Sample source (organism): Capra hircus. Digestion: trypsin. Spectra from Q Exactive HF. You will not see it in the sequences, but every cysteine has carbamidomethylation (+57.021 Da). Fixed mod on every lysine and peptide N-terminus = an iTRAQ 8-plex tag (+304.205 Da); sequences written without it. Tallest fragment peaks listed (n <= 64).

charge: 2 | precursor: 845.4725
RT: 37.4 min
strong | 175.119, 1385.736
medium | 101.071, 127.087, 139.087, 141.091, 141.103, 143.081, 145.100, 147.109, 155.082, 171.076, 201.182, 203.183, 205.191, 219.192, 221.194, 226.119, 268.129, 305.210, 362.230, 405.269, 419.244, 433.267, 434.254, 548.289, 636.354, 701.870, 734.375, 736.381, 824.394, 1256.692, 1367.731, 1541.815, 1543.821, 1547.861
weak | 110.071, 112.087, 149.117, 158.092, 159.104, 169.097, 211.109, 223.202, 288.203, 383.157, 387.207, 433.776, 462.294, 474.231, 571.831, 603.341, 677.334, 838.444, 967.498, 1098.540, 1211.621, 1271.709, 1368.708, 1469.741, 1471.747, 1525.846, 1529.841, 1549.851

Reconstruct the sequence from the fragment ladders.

Given a precursor m/z of 845.4725 and a charge of 2+, the neutral mass equals 1688.930 Da.

From a start of water plus a proton (19.018), the y ions read from the C-terminal end:
y1 175.119: +156.101 = R
y2 288.203: +113.084 = L/I
y3 419.244: +131.041 = M
y4 548.289: +129.045 = E
y5 677.334: +129.045 = E
y6 824.394: +147.060 = F
y7 1256.692: +432.298 = K(+304.21)
MH+ - last y ion: 433.25 = E with the terminal +304.21

b series | from N-terminus | start H+ (1.007):
b1 434.254: +433.247 = E with the terminal +304.21
b(n) 1271.709: +837.455 = a stretch that the mass alone does not identify
End of the b ladder to MH+ - H2O: 400.22 = a stretch that the mass alone does not identify

Answer: the peptide is EKFEEMIR, with calculated mass 1688.938 Da. Telling L from I takes more than these masses.

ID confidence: high
Identified fragments:
immonium R-NH3	112.087
y1-NH3	158.092
y1	175.119
y2	288.203
tag ion	305.210
y3	419.244
b1	434.254
y4	548.289
b4++	571.831
b5++	636.354
y5	677.334
b6++	701.870
y6	824.394
y7	1256.692
b5	1271.709
b6-NH3	1385.736